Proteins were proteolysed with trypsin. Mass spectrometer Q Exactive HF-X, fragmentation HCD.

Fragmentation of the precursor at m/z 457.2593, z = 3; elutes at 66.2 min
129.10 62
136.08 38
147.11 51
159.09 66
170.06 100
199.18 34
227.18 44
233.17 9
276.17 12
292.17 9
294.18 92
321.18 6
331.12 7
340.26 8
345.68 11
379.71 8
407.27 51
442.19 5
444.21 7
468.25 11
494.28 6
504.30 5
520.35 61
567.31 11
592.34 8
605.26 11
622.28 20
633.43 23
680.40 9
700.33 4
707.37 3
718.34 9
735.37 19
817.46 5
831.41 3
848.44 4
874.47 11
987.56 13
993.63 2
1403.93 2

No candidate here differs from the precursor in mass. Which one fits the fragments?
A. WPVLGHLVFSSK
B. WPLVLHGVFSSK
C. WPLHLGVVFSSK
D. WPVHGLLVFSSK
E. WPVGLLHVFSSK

A
Matches among the b and y ions: 10 for A, 6 for B, 5 for C, 8 for D and 8 for E.

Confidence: 99%
Fragment annotation: y_1 = 147.11; y_3 = 321.18; y_4 = 468.25; y_5 = 567.31; y_6 = 680.40; y_7 = 817.46; y_8 = 874.47; y_9 = 987.56; y_9++ = 494.28; y_11++ = 592.34; y_1-H2O = 129.10; internal-PVLGH = 504.30; imm. W = 159.09
Likely also present: YKDTNLLILFK (3+), giving b_2 = 292.17; y_2 = 294.18; y_3 = 407.27; y_4 = 520.35; b_5 = 622.28; y_5 = 633.43; b_6 = 735.37